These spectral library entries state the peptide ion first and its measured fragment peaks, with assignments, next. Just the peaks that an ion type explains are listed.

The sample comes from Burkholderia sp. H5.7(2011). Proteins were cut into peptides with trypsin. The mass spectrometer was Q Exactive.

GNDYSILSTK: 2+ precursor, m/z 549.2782
- picco 84.081 int. 190 immonium K-NH3
- picco 86.097 int. 1000 immonium L/I
- picco 129.102 int. 482 y(1)-H2O
- picco 130.087 int. 94 y(1)-NH3
- picco 136.075 int. 645 immonium Y
- picco 147.112 int. 365 y(1)
- picco 155.045 int. 182 b(2)-NH3
- picco 172.072 int. 495 b(2)
- picco 173.129 int. 124 int. SI-CO
- picco 201.122 int. 119 int. SI
- picco 248.159 int. 183 y(2)
- picco 270.071 int. 137 b(3)-NH3
- picco 287.099 int. 182 b(3)
- picco 335.192 int. 411 y(3)
- picco 448.277 int. 504 y(4)
- picco 561.359 int. 154 y(5)
- picco 648.392 int. 883 y(6)
- picco 926.482 int. 452 y(8)
Match probability: 99%